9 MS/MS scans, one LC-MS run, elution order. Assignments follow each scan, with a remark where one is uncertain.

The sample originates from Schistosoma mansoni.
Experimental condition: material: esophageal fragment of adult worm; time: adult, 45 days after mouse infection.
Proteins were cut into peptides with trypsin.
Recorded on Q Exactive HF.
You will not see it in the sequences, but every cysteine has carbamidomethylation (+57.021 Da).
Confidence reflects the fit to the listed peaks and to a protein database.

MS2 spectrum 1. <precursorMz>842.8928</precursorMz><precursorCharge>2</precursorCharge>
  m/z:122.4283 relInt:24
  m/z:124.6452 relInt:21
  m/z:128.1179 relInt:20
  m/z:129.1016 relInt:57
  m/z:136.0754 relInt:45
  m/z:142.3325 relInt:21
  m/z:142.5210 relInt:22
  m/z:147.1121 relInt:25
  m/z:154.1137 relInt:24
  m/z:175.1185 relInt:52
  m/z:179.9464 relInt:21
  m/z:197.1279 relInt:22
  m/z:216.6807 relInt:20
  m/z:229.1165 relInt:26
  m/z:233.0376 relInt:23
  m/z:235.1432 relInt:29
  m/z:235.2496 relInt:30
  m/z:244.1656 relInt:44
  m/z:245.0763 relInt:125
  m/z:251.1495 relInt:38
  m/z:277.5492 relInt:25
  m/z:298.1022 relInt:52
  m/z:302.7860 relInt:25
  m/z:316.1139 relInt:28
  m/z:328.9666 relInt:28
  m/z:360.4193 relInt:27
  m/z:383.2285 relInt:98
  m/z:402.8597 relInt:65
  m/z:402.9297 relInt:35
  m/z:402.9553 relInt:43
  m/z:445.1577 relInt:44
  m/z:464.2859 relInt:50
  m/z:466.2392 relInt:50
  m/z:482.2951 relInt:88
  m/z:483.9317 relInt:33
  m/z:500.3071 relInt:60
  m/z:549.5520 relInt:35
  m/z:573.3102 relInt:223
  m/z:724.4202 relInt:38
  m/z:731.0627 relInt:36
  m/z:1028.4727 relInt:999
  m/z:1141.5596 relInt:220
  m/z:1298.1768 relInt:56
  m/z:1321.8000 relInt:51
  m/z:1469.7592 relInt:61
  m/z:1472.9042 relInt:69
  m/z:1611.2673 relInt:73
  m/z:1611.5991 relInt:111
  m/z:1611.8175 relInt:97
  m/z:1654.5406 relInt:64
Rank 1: EADEVLPNEDGVNQR
Estimated confidence: 90%
Lower-ranked matches: none close
Precursor mass error: +0.6 ppm
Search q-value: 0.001
From protein: Ubiquitin-like domain-containing protein (A0A5K4FF39)
Protein positions: 212-226
Order not fixed by the main ion series: E1-D3, P7-D10, G11-Q14
Interpreted peaks: 175.1185 is y1, 573.3102 is y5, 1028.4727 is y9, 1141.5596 is y10, 316.1139 is b3, 445.1577 is b4, 298.1022 is b3-18, 229.1165 is int EV, 245.0763 is int DE

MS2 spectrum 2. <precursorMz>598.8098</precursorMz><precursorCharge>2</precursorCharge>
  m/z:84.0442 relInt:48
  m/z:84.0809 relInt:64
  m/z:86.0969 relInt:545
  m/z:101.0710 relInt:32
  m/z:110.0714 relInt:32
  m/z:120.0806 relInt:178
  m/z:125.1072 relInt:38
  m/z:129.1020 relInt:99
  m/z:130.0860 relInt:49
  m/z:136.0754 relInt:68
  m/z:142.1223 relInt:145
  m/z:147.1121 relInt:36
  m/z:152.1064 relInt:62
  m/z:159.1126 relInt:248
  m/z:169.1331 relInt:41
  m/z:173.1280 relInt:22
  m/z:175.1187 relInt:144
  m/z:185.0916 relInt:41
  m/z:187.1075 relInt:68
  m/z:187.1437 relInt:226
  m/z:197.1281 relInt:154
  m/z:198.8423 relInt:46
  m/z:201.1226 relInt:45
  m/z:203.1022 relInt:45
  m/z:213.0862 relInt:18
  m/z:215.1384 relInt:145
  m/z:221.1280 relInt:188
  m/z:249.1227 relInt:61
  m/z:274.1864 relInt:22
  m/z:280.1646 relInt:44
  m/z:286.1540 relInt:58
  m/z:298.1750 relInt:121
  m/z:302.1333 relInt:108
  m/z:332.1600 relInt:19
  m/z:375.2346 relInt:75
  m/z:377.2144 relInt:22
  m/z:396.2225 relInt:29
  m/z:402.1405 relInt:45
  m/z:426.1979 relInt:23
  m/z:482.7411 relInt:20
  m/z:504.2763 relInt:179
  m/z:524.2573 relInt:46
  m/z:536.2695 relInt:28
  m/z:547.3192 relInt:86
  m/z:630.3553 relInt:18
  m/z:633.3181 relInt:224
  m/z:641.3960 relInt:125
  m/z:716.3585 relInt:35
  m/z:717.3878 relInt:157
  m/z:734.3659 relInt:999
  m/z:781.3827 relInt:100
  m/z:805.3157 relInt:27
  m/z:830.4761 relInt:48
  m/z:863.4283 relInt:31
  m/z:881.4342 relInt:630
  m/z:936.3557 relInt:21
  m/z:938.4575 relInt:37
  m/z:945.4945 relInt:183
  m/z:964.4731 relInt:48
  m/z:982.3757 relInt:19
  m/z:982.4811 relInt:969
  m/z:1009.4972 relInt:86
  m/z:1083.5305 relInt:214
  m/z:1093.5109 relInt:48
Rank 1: LTTFTEETVR
Estimated confidence: 99%
Lower-ranked matches: none close
Precursor mass error: -2.9 ppm
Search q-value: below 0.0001
Order not fixed by the main ion series: none
Interpreted peaks: 175.1187 is y1, 274.1864 is y2, 375.2346 is y3, 504.2763 is y4, 633.3181 is y5, 734.3659 is y6, 881.4342 is y7, 982.4811 is y8, 1083.5305 is y9, 215.1384 is b2, 716.3585 is y6-18, 863.4283 is y7-18, 964.4731 is y8-18, 482.7411 is y8-18^2+, 197.1281 is b2-18, 298.1750 is b3-18, 187.1437 is a2, 173.1280 is int TV-28, 185.0916 is int TT-18, 201.1226 is int TV, 203.1022 is int TT, 221.1280 is int TF-28, 249.1227 is int TF, 84.0442 is immonium E-18, 86.0969 is immonium L/I, 120.0806 is immonium F

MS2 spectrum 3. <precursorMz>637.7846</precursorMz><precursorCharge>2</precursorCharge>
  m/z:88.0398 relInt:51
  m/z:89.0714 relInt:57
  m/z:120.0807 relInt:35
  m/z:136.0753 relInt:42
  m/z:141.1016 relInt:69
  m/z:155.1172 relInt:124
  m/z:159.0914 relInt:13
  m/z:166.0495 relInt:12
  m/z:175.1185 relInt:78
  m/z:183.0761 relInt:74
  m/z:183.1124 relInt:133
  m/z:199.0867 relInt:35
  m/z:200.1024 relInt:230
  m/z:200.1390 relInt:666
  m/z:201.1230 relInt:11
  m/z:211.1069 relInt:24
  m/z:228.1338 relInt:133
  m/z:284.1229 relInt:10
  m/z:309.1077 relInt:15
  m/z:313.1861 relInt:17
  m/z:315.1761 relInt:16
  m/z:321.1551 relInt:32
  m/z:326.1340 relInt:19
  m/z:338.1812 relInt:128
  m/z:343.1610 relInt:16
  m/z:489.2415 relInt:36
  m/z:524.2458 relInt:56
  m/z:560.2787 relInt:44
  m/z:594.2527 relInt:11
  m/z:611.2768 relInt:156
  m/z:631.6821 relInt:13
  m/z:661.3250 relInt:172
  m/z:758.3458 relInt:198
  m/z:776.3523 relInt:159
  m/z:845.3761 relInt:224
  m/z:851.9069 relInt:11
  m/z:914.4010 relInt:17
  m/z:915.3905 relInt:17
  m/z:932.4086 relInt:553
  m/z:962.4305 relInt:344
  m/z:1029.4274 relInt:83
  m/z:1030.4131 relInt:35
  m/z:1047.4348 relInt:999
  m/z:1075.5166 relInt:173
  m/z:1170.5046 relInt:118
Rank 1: NIDSSFSGEYR
Estimated confidence: 99%
Lower-ranked matches: none close
Precursor mass error: -2.2 ppm
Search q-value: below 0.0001
Order not fixed by the main ion series: N1-I2, G8-E9
Interpreted peaks: 175.1185 is y1, 338.1812 is y2, 524.2458 is y4, 611.2768 is y5, 758.3458 is y6, 845.3761 is y7, 932.4086 is y8, 1047.4348 is y9, 228.1338 is b2, 343.1610 is b3, 321.1551 is y2-17, 594.2527 is y5-17, 914.4010 is y8-18, 915.3905 is y8-17, 1029.4274 is y9-18, 1030.4131 is y9-17, 211.1069 is b2-17, 326.1340 is b3-17, 200.1390 is a2, 88.0398 is immonium D, 120.0807 is immonium F, 136.0753 is immonium Y

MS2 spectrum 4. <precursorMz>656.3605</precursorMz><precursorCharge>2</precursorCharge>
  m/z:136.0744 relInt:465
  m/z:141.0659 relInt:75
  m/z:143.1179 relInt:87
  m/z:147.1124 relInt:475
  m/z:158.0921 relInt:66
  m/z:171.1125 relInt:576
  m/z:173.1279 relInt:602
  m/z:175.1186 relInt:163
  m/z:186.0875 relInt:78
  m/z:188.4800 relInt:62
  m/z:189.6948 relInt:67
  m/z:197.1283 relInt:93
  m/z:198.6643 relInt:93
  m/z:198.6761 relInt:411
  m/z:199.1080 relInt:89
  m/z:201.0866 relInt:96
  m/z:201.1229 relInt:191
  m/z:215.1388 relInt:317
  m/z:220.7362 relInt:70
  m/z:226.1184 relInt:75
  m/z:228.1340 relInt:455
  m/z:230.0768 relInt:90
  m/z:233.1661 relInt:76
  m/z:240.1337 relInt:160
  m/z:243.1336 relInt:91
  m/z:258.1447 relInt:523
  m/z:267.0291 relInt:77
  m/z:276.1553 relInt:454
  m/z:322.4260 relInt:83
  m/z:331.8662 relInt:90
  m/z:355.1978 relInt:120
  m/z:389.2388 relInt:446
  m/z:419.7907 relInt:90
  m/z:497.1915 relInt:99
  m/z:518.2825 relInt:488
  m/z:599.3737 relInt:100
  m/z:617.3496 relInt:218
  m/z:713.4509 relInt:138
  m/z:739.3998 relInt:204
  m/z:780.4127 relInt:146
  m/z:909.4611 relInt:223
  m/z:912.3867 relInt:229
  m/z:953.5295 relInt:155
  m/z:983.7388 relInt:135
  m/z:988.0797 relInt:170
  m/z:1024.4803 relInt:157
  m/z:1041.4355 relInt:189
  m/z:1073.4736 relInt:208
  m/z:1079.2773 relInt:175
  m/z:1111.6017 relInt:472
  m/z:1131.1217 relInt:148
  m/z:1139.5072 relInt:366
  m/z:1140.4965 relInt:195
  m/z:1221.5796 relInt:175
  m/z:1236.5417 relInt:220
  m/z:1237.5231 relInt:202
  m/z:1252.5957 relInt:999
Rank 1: TVGTTLSYAISAK
Estimated confidence: 90%
Lower-ranked matches: none close
Precursor mass error: -1.3 ppm
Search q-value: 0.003
Order not fixed by the main ion series: T1-V2, T5-L6, S7-A12
Interpreted peaks: 147.1124 is y1, 739.3998 is y7, 953.5295 is y9, 1111.6017 is y11, 201.1229 is b2, 258.1447 is b3, 240.1337 is b3-18, 173.1279 is a2, 136.0744 is immonium Y
Likely co-fragmented peptide: IGGAEGTKLDDEYVEIEK, 3+, precursor 655.99. Ions: 171.1125 is b2, 228.1340 is b3, 276.1553 is y2, 389.2388 is y3, 518.2825 is y4, 617.3496 is y5, 780.4127 is y6, 909.4611 is y7, 1024.4803 is y8, 1139.5072 is y9, 1252.5957 is y10

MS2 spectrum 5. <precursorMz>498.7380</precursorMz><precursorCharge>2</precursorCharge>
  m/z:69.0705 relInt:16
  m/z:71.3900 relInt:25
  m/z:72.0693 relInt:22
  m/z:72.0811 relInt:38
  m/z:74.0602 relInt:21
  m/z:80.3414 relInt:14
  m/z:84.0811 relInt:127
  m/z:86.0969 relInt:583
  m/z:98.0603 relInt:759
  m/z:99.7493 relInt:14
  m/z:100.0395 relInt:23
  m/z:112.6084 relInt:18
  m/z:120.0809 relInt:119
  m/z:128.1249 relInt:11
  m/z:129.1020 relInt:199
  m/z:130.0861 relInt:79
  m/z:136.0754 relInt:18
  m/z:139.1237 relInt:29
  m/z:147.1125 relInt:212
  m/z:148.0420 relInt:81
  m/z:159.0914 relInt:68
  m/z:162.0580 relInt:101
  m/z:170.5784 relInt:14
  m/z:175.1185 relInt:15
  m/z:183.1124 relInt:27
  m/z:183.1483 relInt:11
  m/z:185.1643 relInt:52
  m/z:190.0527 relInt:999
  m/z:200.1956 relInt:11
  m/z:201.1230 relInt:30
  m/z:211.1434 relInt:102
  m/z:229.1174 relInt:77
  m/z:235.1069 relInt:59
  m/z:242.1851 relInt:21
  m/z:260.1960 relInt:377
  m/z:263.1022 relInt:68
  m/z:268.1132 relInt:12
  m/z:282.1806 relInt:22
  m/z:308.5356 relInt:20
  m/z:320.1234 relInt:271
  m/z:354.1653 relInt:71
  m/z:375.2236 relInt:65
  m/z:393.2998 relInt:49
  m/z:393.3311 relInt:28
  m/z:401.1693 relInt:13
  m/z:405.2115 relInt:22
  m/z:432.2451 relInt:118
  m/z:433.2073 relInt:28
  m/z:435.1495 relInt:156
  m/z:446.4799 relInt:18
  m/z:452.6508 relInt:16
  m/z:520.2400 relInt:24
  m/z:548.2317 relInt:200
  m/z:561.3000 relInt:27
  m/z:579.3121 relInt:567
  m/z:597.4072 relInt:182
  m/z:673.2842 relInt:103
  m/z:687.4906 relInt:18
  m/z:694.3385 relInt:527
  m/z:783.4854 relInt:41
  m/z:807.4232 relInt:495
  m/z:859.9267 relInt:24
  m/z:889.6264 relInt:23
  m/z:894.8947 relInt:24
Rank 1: (ac)-M(ox)IDFGDLK
Estimated confidence: 99%
Lower-ranked matches: none close
Precursor mass error: -1.9 ppm
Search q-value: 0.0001
From protein: Elongation factor 1-beta, putative (A0A3Q0KDY8)
Protein positions: 1-8
Order not fixed by the main ion series: none
Interpreted peaks: 147.1125 is y1, 260.1960 is y2, 375.2236 is y3, 432.2451 is y4, 579.3121 is y5, 694.3385 is y6, 807.4232 is y7, 190.0527 is b1, 129.1020 is y1-18, 130.0861 is y1-17, 242.1851 is y2-18, 561.3000 is y5-18, 354.1653 is b3-64, 673.2842 is b6-64, 162.0580 is a1, 201.1230 is int ID-28, 229.1174 is int ID, 235.1069 is int DF-28, 263.1022 is int DF, 320.1234 is int DFG, 433.2073 is int IDFG, 435.1495 is int DFGD, 84.0811 is immonium K-17, 86.0969 is immonium L/I, 120.0809 is immonium F

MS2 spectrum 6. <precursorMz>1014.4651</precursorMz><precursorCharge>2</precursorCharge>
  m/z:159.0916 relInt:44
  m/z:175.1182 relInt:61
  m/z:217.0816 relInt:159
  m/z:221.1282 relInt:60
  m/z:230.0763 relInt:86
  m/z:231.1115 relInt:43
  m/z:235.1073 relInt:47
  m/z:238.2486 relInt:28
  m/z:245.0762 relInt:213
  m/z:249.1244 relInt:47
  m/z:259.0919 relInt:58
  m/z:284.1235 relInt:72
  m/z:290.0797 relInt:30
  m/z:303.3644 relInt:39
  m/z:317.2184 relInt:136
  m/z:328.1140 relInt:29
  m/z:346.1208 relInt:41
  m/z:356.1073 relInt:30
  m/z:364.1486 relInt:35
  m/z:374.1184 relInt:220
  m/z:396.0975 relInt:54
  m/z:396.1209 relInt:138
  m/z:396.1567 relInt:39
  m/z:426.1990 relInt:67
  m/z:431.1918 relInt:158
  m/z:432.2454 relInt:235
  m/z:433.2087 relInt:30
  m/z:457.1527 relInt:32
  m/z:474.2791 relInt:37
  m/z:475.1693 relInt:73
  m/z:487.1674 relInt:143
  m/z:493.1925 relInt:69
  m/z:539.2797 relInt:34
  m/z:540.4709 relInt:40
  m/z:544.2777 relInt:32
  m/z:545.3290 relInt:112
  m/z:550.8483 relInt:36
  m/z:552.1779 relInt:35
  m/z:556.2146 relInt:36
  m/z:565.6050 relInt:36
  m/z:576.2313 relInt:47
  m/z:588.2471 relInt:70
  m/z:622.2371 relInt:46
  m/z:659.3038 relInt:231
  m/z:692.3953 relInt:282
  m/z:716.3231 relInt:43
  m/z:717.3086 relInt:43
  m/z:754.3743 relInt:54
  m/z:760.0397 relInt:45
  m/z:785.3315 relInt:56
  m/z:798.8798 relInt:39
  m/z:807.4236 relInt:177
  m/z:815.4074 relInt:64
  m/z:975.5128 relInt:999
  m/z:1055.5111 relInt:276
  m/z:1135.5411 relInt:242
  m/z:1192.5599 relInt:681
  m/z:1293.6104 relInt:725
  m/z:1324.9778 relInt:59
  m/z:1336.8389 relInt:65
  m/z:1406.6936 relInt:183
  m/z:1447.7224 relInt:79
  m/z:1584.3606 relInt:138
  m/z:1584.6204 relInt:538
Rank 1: FTDEELTGCPADFIDGLK
Estimated confidence: 99%
Lower-ranked matches: none close
Precursor mass error: -1.8 ppm
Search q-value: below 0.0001
Order not fixed by the main ion series: F1-T2, P10-A11, G16-K18
Interpreted peaks: 317.2184 is y3, 432.2454 is y4, 545.3290 is y5, 692.3953 is y6, 807.4236 is y7, 975.5128 is y9, 1135.5411 is y10, 1192.5599 is y11, 1293.6104 is y12, 1406.6936 is y13, 249.1244 is b2, 364.1486 is b3, 493.1925 is b4, 622.2371 is b5, 231.1115 is b2-18, 717.3086 is b6-18, 221.1282 is a2, 217.0816 is int TD, 245.0762 is int DE, 259.0919 is int EE, 284.1235 is int PAD, 356.1073 is int DEE-18, 374.1184 is int DEE, 431.1918 is int PADF, 433.2087 is int FIDG, 475.1693 is int TDEE, 544.2777 is int PADFI, 659.3038 is int PADFID

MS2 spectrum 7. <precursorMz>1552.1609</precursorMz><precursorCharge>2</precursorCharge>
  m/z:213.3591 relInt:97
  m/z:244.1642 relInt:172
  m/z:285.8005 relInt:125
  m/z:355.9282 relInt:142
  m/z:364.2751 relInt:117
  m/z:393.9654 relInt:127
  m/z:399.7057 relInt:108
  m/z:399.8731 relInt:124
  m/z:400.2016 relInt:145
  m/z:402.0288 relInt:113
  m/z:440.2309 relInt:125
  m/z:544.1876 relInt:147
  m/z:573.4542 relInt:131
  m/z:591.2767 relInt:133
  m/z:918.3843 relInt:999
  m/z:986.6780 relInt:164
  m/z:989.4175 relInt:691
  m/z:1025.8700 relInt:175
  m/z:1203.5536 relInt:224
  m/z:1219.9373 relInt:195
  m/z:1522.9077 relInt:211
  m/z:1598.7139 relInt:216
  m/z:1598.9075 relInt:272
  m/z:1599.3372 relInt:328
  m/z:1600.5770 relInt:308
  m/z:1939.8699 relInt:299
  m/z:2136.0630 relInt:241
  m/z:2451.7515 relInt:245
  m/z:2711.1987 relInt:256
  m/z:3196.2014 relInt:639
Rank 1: NNDDDQYIWESSAGGTFTIAPDDSEMPK
Estimated confidence: 60%
Lower-ranked matches: none close
Interpreted peaks: 244.1642 is y2, 591.2767 is y5, 918.3843 is y8, 989.4175 is y9, 1203.5536 is y11, 1939.8699 is y19, 544.1876 is int PDDSE

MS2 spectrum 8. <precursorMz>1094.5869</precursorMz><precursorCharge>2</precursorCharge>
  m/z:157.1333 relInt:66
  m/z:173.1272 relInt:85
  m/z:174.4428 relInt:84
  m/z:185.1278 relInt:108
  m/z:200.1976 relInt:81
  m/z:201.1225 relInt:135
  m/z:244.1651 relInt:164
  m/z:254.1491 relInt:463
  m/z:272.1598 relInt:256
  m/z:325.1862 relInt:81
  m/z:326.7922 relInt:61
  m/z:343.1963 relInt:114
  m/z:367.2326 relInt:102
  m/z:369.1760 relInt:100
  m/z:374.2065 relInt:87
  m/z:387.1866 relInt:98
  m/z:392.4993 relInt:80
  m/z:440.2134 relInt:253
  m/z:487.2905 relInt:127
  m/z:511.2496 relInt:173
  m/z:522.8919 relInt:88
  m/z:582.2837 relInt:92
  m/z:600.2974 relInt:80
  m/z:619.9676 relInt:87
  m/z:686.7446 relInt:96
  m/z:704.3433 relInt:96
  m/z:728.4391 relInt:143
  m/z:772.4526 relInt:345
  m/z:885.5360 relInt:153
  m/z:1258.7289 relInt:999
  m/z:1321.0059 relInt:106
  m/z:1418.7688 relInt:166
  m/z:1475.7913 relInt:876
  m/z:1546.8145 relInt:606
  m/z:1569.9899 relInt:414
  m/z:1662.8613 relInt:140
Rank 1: AISLADAAGCPLYILQVTSPK
Estimated confidence: 90%
Lower-ranked matches: none close
Precursor mass error: -0.8 ppm
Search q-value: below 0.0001
From protein: dihydropyrimidinase (G4VES1)
Protein positions: 245-265
Order not fixed by the main ion series: A1-I2, L4-A7, P11-Y13, L15-S19, P20-K21
Interpreted peaks: 244.1651 is y2, 772.4526 is y7, 885.5360 is y8, 1258.7289 is y11, 1418.7688 is y12, 1475.7913 is y13, 1546.8145 is y14, 185.1278 is b2, 272.1598 is b3, 254.1491 is b3-18, 367.2326 is b4-18, 157.1333 is a2, 173.1272 is int IS-28, 201.1225 is int IS, 374.2065 is int PLY, 387.1866 is int SLAD, 487.2905 is int PLYI

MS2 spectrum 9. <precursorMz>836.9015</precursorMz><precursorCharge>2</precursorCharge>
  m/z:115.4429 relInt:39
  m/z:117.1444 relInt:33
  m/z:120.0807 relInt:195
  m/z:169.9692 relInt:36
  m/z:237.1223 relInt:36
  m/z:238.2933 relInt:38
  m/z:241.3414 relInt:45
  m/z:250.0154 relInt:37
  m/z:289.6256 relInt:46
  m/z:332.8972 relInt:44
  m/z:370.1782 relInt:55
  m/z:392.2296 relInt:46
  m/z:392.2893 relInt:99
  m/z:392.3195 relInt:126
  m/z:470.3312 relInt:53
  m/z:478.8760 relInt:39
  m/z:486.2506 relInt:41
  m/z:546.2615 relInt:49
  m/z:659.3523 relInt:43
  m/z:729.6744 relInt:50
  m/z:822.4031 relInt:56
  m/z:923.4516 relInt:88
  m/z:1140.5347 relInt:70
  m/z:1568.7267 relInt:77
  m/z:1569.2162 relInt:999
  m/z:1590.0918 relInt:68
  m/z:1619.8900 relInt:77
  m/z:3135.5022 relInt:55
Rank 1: CLLFSETYIQAGDR
Estimated confidence: 90%
Lower-ranked matches: none close
Precursor mass error: -2.5 ppm
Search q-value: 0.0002
From protein: LLGL domain-containing protein (A0A5K4FD99)
Protein positions: 974-987
Order not fixed by the main ion series: C1-E6, Q10-R14
Interpreted peaks: 546.2615 is y5, 659.3523 is y6, 822.4031 is y7, 923.4516 is y8, 120.0807 is immonium F